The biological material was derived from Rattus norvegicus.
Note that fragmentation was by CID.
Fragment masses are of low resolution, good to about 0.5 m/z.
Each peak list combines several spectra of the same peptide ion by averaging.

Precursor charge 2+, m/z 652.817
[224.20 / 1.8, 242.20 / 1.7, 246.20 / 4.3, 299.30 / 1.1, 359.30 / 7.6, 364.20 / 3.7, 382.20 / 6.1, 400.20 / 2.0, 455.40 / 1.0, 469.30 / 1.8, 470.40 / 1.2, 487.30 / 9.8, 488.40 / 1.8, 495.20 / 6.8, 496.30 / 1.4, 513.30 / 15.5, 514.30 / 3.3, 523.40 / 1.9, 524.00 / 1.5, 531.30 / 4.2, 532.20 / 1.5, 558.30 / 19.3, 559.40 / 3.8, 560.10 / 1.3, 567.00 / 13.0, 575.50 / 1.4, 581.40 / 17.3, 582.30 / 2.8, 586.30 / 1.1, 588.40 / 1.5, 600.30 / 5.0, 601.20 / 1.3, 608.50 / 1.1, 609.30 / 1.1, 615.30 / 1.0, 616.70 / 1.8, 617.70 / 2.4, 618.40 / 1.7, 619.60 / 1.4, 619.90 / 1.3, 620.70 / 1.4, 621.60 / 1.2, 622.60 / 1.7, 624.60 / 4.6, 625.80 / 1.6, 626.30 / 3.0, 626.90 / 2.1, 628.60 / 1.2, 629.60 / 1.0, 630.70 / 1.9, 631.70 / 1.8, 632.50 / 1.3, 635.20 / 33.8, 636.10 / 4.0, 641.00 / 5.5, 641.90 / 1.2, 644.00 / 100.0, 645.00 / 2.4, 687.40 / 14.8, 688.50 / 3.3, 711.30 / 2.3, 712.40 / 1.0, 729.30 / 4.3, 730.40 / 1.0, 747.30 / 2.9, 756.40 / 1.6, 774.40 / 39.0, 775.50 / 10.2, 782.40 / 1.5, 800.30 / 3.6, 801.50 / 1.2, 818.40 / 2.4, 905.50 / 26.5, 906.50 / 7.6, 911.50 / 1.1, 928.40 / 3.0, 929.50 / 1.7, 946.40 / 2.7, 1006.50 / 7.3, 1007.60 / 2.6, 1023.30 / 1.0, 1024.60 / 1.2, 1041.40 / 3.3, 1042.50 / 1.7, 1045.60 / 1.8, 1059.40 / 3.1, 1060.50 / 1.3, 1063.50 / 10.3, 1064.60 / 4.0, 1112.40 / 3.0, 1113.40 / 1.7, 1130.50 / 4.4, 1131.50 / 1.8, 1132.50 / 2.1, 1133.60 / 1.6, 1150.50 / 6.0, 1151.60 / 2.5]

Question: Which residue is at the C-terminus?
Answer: Arginine, written R.

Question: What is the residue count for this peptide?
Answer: The peptide has 13 residues.

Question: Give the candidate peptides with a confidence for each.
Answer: GPSGTMSEAQLAR [99%]

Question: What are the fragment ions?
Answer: 644.00 = precursor-H2O^2, 774.40 = y7, 905.50 = y8, 558.30 = y5, 513.30 = b6-H2O, 687.40 = y6, 567.00 = y11-H2O^2, 1063.50 = y10, 775.50 = y7+i, 487.30 = y4, 359.30 = y3, 906.50 = y8+i, 1006.50 = y9, 382.20 = b5-H2O, 1150.50 = y11, 600.30 = b7-H2O, 1130.50 = b12, 729.30 = b8-H2O, 246.20 = y2, 531.30 = b6, 1064.60 = y10+i, 559.40 = y5+i, 800.30 = b9-H2O, 1041.40 = b11-H2O, 514.30 = b6-H2O+i, 688.50 = y6+i, 1059.40 = b11, 928.40 = b10-H2O, 747.30 = b8, 946.40 = b10, 1007.60 = y9+i, 1151.60 = y11+i, 818.40 = b9, 1132.50 = y11-H2O, 1131.50 = b12+i, 488.40 = y4+i, 929.50 = b10-H2O+i, 1133.60 = y11-H2O+i, 532.20 = b6+i, 1060.50 = b11+i, 601.20 = b7-H2O+i, 730.40 = b8-H2O+i

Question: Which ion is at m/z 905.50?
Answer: Peak at m/z 905.50, assigned y8: the last 8 residues (MSEAQLAR), charge 1+.

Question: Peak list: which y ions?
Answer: y2, y3, y4, y5, y6, y7, y8, y9, y10 and y11.

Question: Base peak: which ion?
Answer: At m/z 644.00 the ion is precursor-H2O^2, which denotes the whole peptide after loss of water.